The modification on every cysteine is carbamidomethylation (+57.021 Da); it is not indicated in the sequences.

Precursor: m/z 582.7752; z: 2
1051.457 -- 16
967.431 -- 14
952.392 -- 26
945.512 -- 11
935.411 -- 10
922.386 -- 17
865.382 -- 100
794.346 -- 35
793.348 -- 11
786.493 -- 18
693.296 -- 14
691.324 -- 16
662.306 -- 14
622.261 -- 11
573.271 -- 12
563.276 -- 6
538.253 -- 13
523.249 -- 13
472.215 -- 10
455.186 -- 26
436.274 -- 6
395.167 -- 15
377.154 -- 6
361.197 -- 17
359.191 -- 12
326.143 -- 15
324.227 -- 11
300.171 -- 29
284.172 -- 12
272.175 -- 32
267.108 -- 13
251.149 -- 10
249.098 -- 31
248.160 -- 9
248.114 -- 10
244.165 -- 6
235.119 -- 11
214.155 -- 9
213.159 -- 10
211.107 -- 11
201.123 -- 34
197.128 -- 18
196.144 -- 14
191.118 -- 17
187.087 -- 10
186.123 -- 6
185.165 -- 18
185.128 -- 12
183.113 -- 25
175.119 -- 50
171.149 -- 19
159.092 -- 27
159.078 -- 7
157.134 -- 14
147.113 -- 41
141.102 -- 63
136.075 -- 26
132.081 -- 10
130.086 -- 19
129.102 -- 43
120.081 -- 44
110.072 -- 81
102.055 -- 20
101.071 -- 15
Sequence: IWATATCGER (0.99)
Modified residues: only the fixed ones | Chemical formula: C49H77N15O16S | Precursor mass error: -3.0 ppm | Cleavages seen: 6 of 9 | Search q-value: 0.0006 | Source protein: Laminin subunit alpha-3 (LAMA3, Q16787) | Position in protein: 60-69 | Stretches of unproven order: T6-E9
Fragment annotation: y1 (175.119) | y5 (622.261) | y6 (693.296) | y7 (794.346) | y8 (865.382) | y9 (1051.457) | b2 (300.171) | a2 (272.175) | E immonium (102.055) | W immonium (159.092)

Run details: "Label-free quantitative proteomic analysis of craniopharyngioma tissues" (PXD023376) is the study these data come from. The sample was prepared from Homo sapiens. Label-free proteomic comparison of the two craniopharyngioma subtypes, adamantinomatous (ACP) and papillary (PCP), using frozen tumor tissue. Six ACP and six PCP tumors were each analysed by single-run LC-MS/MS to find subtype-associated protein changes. Enzyme: trypsin. Peptides were fragmented with HCD and the spectra were recorded on Q Exactive Plus.